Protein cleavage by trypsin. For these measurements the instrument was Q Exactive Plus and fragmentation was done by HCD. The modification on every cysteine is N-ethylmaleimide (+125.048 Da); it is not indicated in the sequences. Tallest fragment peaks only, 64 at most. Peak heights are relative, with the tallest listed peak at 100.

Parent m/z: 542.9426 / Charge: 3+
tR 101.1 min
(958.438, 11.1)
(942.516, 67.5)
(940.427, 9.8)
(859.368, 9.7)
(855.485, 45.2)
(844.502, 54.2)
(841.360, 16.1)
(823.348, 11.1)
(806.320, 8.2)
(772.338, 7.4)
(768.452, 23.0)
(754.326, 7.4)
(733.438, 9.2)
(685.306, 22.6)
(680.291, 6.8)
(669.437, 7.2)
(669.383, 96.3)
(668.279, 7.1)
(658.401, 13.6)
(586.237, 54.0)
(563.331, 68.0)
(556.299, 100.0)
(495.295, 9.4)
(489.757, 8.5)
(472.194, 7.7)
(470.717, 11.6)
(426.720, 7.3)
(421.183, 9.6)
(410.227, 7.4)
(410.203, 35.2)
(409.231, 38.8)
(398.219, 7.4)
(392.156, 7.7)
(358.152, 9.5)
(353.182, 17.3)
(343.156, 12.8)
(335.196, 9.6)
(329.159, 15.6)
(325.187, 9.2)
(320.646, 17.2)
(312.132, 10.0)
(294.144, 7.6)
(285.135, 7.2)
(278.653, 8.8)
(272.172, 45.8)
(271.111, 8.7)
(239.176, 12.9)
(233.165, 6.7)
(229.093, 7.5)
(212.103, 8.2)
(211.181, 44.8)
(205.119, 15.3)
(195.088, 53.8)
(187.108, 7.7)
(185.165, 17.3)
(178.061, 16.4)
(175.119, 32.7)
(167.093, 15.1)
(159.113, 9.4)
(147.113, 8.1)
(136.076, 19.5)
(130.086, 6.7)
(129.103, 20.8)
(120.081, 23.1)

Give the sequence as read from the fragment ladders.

The precursor ion at m/z 542.9426 carries charge 3+, so its neutral mass is 1625.806 Da.

Here is the y series, read from the C-terminus and starting from water plus a proton (19.018):
y1 175.119: +156.101 = R
y2 272.172: +97.053 = P
y3 409.231: +137.059 = H
y4 556.299: +147.068 = F
y5 669.383: +113.084 = L/I
y6 768.452: +99.069 = V
y7 855.485: +87.033 = S
y8 942.516: +87.031 = S
From the last y ion up to MH+: 684.30 = a gap that this step does not resolve

b fragments, read from the N-terminus, starting with one proton (1.007):
b2 195.088: +194.081 = a gap, perhaps G + H
b3 358.152: +163.064 = Y
b4 472.194: +114.042 = N
b5 586.237: +114.043 = N
b6 685.306: +99.069 = V
b7 772.338: +87.032 = S
b8 859.368: +87.030 = S
b9 958.438: +99.070 = V

Reading, N- to C-terminus: (194.081 Da)YNNVSSVLFHPR (unresolved stretches are given as masses). Leu and Ile weigh the same, so both are written L.

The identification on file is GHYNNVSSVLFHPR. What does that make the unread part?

GH accounts for the 194.081 gap (calc. 194.080).
Its calculated mass is 1625.806 Da, and the precursor gives 1625.806.

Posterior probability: 99%
Peak assignments:
556.30 y4
669.38 y5
942.52 y8
586.24 b5
195.09 b2
272.17 y2
855.49 y7
409.23 y3
175.12 y1
120.08 Imm-F
768.45 y6
685.31 b6
136.08 Imm-Y
841.36 b8-H2O
205.12 y3++
167.09 a2
343.16 b6++
470.72 b9-H2O++
958.44 b9
940.43 b9-H2O
859.37 b8
421.18 b8-H2O++
335.20 y5++
358.15 b3
159.11 int. VS-CO
278.65 y4++
392.16 int. YNN
187.11 int. VS
472.19 b4
229.09 int. NN
398.22 int. LFH
754.33 b7-H2O
772.34 b7
285.14 int. FH
668.28 b6-NH3